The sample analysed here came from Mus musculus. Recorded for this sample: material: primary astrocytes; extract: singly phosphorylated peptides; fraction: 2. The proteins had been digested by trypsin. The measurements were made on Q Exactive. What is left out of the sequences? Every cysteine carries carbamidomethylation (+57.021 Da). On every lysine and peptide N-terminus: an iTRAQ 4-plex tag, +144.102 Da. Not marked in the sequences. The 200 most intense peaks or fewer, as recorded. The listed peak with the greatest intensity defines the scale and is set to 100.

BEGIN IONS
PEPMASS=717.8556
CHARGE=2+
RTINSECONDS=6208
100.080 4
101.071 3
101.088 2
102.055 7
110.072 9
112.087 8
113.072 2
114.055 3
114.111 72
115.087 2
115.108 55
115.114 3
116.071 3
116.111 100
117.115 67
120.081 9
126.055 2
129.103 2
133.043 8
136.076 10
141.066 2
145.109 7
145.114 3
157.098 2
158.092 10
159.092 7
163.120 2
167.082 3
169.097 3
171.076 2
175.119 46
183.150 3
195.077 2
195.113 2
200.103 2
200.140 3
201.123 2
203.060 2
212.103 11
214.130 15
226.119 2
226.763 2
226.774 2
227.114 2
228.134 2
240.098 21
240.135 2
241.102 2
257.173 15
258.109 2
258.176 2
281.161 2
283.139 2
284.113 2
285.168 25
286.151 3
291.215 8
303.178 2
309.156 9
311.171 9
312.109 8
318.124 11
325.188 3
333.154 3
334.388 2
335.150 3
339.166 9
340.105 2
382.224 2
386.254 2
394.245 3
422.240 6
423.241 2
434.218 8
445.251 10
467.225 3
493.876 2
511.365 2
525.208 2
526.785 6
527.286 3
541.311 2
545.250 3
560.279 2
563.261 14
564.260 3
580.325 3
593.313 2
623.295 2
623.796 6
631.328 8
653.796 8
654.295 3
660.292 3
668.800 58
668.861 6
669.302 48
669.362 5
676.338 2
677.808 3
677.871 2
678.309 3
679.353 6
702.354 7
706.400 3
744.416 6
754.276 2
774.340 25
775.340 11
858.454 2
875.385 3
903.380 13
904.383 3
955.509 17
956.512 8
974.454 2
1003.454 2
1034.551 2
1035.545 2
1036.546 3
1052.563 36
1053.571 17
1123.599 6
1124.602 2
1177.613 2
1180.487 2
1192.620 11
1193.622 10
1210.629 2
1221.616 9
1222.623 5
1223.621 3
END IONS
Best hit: S(ph)APPNLWAAQR
Chance of being right: 0.99
Next best: none found
PTMs: phosphorylation on S1
Formula: C58[13C]3H96N18[15N]O19P
Calculated mass: 1433.6938 Da
Precursor mass error: +1.9 ppm
Share of listed intensity explained: 53%
Bonds covered: 9 of 10
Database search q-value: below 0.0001
Protein match: Bcl2-associated agonist of cell death (Bad, Q61337)
Residues: 136-146
Organism: Mus musculus
Annotated peaks:
- 175.119: y1
- 303.178: y2
- 445.251: y4
- 631.328: y5
- 744.416: y6
- 858.454: y7
- 955.509: y8
- 1052.563: y9
- 526.785: y9^2+
- 1123.599: y10
- 312.109: b1
- 158.092: y1-NH3
- 286.151: y2-NH3
- 285.168: b2-H3PO4
- 382.224: b3-H3PO4
- 593.313: b5-H3PO4
- 706.400: b6-H3PO4
- 1034.551: b9-H3PO4
- 284.113: a1
- 668.861: precursor-H3PO4^2+
- 309.156: internal PPN
- 325.188: internal PNL
- 422.240: internal PPNL
- 679.353: internal PPNLWA
- 101.071: Q immonium
- 112.087: R-NH3 immonium
- 159.092: W immonium
- 145.109: whole tag
- 114.111: tag reporter
- 115.108: tag reporter
- 115.114: tag reporter
- 116.111: tag reporter
- 117.115: tag reporter
- 423.241: internal PPNL iso1
- 527.286: y9^2+ iso1
- 669.362: precursor-H3PO4^2+ iso1
- 956.512: y8 iso1
- 1035.545: b9-H3PO4 iso1
- 1053.571: y9 iso1
- 1124.602: y10 iso1